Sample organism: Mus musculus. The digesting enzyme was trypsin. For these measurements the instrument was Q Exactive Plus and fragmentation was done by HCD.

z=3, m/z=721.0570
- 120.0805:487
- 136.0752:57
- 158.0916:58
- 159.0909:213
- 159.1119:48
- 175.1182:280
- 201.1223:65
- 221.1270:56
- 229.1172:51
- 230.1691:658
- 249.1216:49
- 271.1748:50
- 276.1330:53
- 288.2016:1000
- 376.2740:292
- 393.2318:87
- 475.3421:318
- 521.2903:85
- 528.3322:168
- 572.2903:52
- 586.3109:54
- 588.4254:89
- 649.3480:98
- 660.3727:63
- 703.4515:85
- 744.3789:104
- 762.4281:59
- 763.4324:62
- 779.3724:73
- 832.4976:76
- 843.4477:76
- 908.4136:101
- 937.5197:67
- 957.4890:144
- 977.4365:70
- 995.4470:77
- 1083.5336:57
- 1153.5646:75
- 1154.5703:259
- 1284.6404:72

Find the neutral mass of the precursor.
2160.149 Da, where the mass equals 3 times (m/z − 1.00728).

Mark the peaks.
376.2740 is y1, 475.3421 is y2, 588.4254 is y3, 703.4515 is y4, 832.4976 is y5, 586.3109 is b3, 744.3789 is b5, 843.4477 is b6, 957.4890 is b7, 159.0909 is immonium W, 230.1691 is intact tag

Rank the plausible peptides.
{"[+229.1629]-NNQGTVNWSVEDIVK[+229.1629]": 0.99}

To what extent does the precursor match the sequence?
The error is -4.1 ppm relative to the theoretical m/z of 721.0600.

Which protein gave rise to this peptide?
Importin subunit alpha-1 (Kpna2, P52293), residues 69 to 83.

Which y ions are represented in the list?
y1, y2, y3, y4 and y5.

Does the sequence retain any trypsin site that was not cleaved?
Zero missed sites.